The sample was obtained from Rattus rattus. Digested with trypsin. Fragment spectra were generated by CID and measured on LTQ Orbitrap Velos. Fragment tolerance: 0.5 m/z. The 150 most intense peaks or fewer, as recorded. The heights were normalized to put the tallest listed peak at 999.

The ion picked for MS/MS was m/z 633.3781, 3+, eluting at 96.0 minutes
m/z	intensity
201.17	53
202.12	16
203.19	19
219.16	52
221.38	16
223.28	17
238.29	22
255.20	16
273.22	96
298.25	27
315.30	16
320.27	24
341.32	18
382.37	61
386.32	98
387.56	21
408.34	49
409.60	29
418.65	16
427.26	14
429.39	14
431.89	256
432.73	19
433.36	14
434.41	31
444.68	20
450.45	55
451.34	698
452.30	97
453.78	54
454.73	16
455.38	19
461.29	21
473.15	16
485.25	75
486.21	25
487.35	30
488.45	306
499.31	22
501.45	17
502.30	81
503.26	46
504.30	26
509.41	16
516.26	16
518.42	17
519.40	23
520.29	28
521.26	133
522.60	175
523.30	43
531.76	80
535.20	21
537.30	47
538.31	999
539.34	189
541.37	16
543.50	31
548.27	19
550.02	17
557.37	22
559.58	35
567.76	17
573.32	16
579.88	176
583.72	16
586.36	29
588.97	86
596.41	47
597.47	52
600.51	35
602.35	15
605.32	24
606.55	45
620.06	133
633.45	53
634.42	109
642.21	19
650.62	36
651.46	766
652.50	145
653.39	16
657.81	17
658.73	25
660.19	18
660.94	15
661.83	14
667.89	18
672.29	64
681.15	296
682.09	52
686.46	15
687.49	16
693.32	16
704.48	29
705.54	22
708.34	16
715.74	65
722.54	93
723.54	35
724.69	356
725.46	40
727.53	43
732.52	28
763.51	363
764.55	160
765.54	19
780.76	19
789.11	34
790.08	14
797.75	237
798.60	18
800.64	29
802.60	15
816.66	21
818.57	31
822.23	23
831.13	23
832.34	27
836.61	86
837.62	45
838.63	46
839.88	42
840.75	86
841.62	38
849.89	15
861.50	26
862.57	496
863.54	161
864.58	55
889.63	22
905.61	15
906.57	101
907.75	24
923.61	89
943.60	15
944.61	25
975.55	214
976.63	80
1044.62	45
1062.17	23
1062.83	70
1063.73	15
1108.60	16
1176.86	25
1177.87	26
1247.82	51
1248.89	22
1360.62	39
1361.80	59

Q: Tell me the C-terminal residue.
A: Lysine (K).

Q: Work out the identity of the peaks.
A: {"408.34": "b1", "431.89": "b5++", "451.34": "y1", "452.30": "y1 M+1", "488.45": "b6++", "521.26": "b2", "538.31": "y2", "539.34": "y2 M+1", "579.88": "b8-H2O++", "588.97": "b8++", "651.46": "y3", "652.50": "y3 M+1", "681.15": "b10++", "704.48": "y4-H2O", "722.54": "y4", "723.54": "y4 M+1", "724.69": "b11++", "763.51": "b4", "764.55": "b4 M+1", "818.57": "y5-H2O", "836.61": "y5", "837.62": "y5 M+1", "862.57": "b5", "863.54": "b5 M+1", "906.57": "y6-NH3", "907.75": "y6-NH3 M+1", "923.61": "y6", "975.55": "b6", "976.63": "b6 M+1"}

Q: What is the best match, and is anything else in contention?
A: [+304.2054]-CIIEVLSNALSK[+304.2054]
Certainty: confident
Competing matches: none found

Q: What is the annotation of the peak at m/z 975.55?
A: m/z 975.55 corresponds to b6, i.e. the first 6 residues (CIIEVL), charge 1+.

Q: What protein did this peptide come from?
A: Secretogranin-1 (Chgb, O35314, Rattus norvegicus), residues 36 to 47.

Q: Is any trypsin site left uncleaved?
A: Zero missed sites.